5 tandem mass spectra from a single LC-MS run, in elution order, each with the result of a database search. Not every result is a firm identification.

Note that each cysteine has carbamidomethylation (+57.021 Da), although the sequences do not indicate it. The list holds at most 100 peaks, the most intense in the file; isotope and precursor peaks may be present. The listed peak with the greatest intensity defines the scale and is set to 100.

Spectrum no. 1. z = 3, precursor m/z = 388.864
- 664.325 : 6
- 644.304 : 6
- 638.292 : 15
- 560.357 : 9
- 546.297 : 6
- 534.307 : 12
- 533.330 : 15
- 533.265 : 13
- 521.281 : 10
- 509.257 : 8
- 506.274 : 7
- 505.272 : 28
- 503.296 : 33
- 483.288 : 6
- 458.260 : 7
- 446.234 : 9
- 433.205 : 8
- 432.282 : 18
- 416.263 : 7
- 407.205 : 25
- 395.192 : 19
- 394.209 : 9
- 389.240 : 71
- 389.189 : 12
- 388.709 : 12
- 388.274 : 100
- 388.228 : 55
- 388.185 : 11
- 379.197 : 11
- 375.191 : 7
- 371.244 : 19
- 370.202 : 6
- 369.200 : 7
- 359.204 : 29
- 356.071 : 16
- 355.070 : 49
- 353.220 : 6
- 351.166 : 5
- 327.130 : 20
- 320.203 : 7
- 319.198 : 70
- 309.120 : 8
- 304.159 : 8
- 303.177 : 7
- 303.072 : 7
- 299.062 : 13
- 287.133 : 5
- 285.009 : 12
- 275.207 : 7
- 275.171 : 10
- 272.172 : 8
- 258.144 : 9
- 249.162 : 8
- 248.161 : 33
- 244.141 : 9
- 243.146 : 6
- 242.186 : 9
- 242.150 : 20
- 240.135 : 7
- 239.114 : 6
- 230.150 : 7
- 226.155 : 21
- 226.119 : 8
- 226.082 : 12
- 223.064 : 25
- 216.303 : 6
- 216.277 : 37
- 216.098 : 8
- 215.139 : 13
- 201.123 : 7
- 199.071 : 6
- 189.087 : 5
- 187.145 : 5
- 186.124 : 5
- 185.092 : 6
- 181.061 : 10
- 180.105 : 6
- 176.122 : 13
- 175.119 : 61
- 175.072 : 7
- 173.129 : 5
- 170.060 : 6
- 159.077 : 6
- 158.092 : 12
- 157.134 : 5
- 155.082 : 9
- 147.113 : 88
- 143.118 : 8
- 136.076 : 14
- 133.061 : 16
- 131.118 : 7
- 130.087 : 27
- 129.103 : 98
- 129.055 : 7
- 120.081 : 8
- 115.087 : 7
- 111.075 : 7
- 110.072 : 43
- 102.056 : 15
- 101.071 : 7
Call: SRYPQSSPSR, probability 80% / none of these, probability 20%
Fragment annotation: 175.12 [y1], 359.20 [y3], 407.21 [b3], 136.08 [imm(Y)], 176.12 [y1 13C], 533.27 [y5], 158.09 [y1-NH3], 244.14 [b2], 446.23 [y4], 101.07 [imm(Q)], 644.30 [y6-NH3], 180.11 [y3++], 351.17 [b6-H2O++]

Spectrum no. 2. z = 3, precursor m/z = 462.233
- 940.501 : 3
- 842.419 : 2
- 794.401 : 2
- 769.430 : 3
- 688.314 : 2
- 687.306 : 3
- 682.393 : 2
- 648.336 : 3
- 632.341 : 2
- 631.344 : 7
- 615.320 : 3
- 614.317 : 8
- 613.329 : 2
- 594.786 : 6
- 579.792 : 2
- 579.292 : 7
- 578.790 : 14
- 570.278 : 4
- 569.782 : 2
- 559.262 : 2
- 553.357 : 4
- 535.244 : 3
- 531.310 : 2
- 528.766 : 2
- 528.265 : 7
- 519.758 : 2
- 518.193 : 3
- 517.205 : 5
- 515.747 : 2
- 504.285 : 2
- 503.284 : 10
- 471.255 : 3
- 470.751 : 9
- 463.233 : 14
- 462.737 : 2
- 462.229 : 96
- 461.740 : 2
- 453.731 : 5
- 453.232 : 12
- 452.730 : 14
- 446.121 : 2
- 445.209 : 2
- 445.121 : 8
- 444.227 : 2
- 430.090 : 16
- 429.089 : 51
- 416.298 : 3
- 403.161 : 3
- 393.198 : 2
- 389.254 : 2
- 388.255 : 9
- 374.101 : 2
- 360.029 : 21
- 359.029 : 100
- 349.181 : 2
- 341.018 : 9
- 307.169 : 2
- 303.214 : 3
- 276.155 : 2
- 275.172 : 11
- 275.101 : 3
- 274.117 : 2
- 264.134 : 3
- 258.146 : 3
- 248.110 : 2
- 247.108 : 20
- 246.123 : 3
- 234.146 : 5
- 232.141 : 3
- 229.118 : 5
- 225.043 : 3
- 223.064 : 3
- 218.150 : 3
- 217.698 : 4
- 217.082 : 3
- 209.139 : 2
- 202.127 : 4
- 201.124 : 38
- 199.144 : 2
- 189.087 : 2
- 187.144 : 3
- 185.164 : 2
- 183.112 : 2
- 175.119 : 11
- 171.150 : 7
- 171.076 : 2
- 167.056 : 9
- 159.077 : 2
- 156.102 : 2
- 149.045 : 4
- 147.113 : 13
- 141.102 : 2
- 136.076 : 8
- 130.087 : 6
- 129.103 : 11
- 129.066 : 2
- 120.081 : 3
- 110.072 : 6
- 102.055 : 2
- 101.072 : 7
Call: unassigned
Several fragments fit a peptide of similar m/z: QYQDLGAK [z=2] - 147.11 [y1], 218.15 [y2], 275.17 [y3], 388.26 [y4], 503.28 [y5], 631.34 [y6], 794.40 [y7]

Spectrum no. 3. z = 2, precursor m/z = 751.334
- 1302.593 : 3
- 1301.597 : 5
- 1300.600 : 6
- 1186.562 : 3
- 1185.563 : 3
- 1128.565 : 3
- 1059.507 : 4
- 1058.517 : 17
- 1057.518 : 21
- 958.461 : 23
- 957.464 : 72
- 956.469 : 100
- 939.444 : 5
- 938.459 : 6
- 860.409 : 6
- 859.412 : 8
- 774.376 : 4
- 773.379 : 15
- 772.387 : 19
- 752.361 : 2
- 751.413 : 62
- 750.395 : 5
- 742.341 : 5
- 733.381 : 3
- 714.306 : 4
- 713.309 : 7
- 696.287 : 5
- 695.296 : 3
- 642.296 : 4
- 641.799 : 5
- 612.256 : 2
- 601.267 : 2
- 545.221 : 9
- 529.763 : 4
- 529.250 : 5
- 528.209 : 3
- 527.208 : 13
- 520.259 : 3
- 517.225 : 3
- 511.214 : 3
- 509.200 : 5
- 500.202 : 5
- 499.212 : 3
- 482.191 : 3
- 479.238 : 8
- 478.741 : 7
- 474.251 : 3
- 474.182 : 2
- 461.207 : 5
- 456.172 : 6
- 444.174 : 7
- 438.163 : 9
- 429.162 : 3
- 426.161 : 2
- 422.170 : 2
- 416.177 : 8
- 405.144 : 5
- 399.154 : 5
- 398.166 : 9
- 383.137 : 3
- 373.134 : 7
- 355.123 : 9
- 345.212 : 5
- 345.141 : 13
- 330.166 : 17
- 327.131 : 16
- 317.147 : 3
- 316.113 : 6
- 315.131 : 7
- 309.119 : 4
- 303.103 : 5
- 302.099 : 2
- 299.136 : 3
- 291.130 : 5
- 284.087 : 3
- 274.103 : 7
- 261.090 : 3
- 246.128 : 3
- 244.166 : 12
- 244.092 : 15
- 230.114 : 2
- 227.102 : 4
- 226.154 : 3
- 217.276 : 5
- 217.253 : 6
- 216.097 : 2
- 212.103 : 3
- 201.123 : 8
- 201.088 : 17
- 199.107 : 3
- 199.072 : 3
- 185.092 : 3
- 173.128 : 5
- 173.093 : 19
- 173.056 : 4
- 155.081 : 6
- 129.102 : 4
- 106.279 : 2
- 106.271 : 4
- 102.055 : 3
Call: no confident match
Several fragments fit a peptide of similar m/z: AEDGATPSPSNETPK [z=2] - 201.09 [b2], 244.17 [y2], 316.11 [b3], 345.21 [y3], 373.13 [b4], 444.17 [b5], 545.22 [b6], 772.39 [y7], 859.41 [y8], 956.47 [y9], 1057.52 [y10], 1300.60 [y13]

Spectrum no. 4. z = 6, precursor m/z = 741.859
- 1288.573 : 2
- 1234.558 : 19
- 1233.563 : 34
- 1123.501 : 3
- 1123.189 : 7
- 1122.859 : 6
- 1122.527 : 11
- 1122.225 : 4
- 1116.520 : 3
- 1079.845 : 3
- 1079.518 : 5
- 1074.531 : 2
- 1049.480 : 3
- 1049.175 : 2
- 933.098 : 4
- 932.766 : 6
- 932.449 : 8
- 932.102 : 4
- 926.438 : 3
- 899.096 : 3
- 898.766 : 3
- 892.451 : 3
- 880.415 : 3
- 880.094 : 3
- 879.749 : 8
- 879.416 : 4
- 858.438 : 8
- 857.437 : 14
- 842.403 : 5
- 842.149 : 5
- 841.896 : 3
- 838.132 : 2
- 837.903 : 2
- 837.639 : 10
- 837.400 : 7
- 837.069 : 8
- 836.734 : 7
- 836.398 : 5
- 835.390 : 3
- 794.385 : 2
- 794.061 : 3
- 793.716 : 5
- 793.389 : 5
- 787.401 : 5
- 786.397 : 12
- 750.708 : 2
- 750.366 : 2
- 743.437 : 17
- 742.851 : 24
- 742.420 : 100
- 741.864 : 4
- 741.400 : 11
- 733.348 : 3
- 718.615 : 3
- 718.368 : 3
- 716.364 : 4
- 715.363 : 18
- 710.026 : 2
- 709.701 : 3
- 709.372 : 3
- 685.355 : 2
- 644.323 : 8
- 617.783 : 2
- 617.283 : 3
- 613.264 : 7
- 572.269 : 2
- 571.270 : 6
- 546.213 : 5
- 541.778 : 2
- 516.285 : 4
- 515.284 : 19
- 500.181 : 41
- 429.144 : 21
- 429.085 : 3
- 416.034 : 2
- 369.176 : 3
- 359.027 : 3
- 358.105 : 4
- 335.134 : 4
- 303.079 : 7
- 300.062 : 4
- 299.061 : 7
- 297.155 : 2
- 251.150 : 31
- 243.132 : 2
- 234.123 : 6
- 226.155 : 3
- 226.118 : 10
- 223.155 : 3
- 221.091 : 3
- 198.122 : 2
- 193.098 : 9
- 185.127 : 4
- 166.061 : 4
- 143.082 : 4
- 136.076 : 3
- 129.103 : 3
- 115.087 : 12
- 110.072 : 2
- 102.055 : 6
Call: unassigned

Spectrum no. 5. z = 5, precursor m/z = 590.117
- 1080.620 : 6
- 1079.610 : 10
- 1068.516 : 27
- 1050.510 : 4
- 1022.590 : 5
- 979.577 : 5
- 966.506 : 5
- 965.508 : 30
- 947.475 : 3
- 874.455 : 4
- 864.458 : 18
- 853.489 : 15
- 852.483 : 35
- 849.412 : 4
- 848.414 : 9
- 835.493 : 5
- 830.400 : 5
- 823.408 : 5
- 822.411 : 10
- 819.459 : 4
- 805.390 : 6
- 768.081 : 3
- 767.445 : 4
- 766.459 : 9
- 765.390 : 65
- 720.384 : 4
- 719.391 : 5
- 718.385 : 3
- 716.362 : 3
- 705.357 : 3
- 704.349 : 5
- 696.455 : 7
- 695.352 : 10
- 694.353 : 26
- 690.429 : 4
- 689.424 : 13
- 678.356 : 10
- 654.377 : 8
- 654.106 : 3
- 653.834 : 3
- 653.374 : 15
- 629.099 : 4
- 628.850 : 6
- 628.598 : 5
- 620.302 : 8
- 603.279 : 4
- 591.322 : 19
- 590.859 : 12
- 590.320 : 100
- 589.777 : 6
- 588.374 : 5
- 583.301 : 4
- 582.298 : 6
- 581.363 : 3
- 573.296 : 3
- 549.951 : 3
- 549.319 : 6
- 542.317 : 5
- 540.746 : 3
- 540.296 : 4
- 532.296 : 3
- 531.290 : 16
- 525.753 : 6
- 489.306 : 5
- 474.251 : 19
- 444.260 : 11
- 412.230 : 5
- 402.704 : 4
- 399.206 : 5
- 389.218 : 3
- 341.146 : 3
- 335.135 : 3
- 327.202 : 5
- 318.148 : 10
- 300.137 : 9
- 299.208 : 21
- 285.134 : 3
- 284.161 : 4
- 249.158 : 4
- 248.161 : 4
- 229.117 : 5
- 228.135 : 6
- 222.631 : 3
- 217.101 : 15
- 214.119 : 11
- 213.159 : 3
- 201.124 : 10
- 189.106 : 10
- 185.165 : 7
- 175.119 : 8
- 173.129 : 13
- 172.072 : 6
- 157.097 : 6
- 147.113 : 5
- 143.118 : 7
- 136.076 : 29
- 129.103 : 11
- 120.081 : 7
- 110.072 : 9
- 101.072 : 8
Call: no confident match
Several fragments fit a peptide of similar m/z: VGGIYTVLQTK [z=2] - 147.11 [y1], 157.10 [b2], 214.12 [b3], 248.16 [y2], 327.20 [b4], 489.31 [y4], 588.37 [y5], 689.42 [y6], 852.48 [y7], 1022.59 [y9], 1079.61 [y10]

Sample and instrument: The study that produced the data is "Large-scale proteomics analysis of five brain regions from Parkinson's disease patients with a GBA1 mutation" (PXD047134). Derived from Homo sapiens. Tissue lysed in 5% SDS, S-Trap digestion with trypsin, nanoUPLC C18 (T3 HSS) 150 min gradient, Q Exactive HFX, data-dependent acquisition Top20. Experimental condition: material: brain tissue; clinical group: idiopathic Parkinson's disease. The proteins were cleaved with trypsin. Fragmentation was carried out by HCD.